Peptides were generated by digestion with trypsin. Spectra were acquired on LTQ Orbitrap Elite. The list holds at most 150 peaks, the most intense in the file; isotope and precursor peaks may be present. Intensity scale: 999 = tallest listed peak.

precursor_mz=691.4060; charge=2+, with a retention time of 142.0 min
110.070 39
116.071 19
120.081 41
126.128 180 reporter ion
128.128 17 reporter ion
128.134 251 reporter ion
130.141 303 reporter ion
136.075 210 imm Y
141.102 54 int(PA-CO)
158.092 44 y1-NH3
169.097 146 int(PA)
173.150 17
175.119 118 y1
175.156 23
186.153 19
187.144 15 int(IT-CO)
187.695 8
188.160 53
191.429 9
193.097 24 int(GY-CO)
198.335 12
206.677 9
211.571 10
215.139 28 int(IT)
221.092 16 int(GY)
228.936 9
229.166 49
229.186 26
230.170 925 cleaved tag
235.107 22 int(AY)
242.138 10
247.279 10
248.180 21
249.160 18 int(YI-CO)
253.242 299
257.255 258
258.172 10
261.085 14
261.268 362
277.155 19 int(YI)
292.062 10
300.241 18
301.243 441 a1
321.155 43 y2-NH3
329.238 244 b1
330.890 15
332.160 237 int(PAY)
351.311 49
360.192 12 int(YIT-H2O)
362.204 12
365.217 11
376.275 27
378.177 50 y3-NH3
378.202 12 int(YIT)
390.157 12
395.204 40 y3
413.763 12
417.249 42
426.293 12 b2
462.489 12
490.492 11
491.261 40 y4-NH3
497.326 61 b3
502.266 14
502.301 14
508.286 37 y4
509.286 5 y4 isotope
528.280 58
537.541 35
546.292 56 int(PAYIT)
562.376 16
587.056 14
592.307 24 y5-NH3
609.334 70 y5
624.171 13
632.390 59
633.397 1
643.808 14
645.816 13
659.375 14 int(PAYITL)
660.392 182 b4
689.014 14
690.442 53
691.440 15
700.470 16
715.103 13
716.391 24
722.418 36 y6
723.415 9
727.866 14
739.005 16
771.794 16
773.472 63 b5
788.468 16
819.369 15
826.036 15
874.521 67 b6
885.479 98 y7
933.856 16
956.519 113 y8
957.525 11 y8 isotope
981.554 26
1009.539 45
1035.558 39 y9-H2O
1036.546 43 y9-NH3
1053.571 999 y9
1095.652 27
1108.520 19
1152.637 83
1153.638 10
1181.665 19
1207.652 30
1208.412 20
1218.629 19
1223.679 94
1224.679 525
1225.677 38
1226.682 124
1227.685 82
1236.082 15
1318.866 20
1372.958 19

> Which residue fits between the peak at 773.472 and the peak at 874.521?
The gap amounts to 101.049; the matching residue is threonine (T) at residue mass 101.048.

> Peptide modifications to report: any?
Yes, it bears a TMT 6/10/11-plex tag on the N-terminus.

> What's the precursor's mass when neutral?
M = (m/z − 1.00728) × 2 = 1380.797 Da.

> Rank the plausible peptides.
{"[+229.1629]-VPAYITLGYR": "secure"}

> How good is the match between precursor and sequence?
m/z (calc) = 691.4057; error = +0.4 ppm.